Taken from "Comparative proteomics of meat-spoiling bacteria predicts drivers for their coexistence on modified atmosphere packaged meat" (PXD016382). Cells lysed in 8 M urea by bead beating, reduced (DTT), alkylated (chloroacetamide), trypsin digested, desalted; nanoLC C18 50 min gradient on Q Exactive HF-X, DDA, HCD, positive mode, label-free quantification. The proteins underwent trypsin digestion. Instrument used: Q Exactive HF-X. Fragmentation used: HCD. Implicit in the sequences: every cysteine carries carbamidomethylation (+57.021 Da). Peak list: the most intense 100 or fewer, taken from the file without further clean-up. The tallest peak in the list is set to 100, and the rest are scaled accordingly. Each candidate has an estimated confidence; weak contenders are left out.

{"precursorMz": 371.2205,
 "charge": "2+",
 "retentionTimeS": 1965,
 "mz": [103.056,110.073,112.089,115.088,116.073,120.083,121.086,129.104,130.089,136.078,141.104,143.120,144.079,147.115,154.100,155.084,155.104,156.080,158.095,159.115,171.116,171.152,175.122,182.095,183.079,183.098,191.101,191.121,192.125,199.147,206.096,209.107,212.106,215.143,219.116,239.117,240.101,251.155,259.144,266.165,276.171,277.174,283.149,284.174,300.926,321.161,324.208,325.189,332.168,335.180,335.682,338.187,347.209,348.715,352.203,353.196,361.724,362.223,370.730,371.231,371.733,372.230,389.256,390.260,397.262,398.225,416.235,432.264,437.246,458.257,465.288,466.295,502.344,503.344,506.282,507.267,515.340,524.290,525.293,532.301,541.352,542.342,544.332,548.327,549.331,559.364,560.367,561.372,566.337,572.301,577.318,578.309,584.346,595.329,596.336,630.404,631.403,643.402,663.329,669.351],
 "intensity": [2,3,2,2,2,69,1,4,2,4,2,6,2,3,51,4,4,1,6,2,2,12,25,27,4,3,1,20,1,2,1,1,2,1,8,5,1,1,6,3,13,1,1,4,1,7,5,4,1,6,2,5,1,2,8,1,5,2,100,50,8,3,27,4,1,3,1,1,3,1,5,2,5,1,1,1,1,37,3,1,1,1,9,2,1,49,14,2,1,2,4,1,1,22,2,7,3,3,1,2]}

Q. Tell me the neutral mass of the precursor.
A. Applying (m/z − 1.00728) × 2 yields 740.426 Da.

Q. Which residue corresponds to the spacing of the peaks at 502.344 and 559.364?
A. The two peaks differ by 57.020; this matches glycine (G), residue mass 57.021.

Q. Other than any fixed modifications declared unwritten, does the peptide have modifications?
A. The answer is yes: cyclisation to pyroglutamate on the N-terminus.

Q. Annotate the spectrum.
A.
* 175.122 = y1 +R
* 276.171 = y2 +T
* 389.256 = y3 +L
* 502.344 = y4 +L
* 559.364 = y5 +G
* 630.404 = y6 +A
* 183.079 = b2 +(pyro)-QA
* 240.101 = b3 +G
* 158.095 = y1-NH3
* 259.144 = y2-NH3
* 541.352 = y5-H2O
* 542.342 = y5-NH3
* 335.180 = b4-H2O
* 155.084 = a2
* 212.106 = a3
* 112.089 = imm. R-NH3
* 277.174 = y2 M+1
* 390.260 = y3 M+1
* 503.344 = y4 M+1
* 560.367 = y5 M+1
* 561.372 = y5 M+2
* 631.403 = y6 M+1

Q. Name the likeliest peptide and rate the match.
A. (pyro)-QAGLLTR, 99%

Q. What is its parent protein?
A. Small ribosomal subunit protein uS9 (rpsI, A0A1D2KUU8, Brochothrix thermosphacta), residues 100 to 106.